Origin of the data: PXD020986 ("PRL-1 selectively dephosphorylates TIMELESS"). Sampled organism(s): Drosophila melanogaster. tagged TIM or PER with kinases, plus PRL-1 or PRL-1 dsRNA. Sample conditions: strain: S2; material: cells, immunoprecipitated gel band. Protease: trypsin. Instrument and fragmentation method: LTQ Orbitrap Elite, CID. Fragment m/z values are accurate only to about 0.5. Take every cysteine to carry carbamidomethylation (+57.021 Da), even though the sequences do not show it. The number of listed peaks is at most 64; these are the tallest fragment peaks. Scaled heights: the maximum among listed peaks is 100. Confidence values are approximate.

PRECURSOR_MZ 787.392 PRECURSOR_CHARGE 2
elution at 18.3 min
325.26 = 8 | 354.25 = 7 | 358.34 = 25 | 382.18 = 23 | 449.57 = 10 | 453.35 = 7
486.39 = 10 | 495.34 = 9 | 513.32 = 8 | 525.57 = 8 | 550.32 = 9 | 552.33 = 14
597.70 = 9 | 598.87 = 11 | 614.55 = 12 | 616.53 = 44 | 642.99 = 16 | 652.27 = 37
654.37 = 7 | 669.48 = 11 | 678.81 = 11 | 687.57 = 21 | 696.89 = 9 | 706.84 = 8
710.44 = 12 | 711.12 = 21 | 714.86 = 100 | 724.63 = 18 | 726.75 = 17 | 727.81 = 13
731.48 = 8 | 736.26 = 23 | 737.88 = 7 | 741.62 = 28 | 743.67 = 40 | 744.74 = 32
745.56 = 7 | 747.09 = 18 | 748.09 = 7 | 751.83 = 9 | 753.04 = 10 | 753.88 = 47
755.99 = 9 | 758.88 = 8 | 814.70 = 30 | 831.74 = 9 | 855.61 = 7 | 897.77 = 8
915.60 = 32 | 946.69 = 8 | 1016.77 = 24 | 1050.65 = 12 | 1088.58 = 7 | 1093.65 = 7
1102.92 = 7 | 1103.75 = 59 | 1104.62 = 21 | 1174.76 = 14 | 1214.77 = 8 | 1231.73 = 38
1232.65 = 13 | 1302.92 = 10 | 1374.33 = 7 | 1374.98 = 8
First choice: EAAAGASTTAEQKPNK
Est. probability: 99%
Monoisotopic mass: 1572.7744 Da
Intensity explained: 44%
Order taken from the database: E1-A2, P14-K16
Labelled peaks:
358.34 → y3
486.39 → y4
614.55 → y5
743.67 → y6
814.70 → y7
915.60 → y8
1016.77 → y9
1103.75 → y10
1174.76 → y11
1231.73 → y12
616.53 → y12++
1302.92 → y13
652.27 → y13++
687.57 → y14++
1088.58 → b12
897.77 → y8-H2O
449.57 → y8-H2O++
1214.77 → y12-NH3
325.26 → b4-H2O
453.35 → b6-H2O
1104.62 → y10 iso1
1232.65 → y12 iso1